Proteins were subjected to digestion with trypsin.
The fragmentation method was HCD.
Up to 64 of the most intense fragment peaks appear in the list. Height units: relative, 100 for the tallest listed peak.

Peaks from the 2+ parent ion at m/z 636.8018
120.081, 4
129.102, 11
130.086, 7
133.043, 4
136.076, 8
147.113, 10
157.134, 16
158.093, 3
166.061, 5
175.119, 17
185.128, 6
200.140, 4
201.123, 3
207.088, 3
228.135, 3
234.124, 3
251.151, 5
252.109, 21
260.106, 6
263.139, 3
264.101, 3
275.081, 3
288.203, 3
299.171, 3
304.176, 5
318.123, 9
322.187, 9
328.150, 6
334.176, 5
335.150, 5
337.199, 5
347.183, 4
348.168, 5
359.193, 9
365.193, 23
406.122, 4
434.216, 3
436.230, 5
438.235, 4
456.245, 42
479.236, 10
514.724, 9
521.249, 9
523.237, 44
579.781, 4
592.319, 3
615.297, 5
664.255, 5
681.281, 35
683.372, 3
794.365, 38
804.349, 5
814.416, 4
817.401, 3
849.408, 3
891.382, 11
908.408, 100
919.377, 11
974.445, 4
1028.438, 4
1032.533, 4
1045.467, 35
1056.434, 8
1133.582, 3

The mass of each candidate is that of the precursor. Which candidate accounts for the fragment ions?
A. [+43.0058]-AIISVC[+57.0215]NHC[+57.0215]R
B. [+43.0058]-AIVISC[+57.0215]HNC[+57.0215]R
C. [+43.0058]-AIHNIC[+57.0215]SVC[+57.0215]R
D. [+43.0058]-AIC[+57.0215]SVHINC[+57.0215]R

Answer: C
Tally of matched b and y ions: 6 for A, 6 for B, 14 for C and 6 for D.

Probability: 0.99
Explained peaks:
imm C(cam) 133.04
y(1)-17 158.09
y(1) 175.12
a(2) 200.14
b(2) 228.14
internal-IH 251.15
internal-HN 252.11
internal-VC[+57.0215] 260.11
y(2)-17 318.12
y(2) 335.15
a(3) 337.20
b(3)-18 347.18
b(3) 365.19
y(3) 434.22
b(4) 479.24
y(8)-17^2 514.72
y(4) 521.25
y(8)^2 523.24
y(9)^2 579.78
b(5) 592.32
y(5)-17 664.26
y(5) 681.28
y(6) 794.37
y(7)-17 891.38
y(7) 908.41
y(8)-17 1028.44
y(8) 1045.47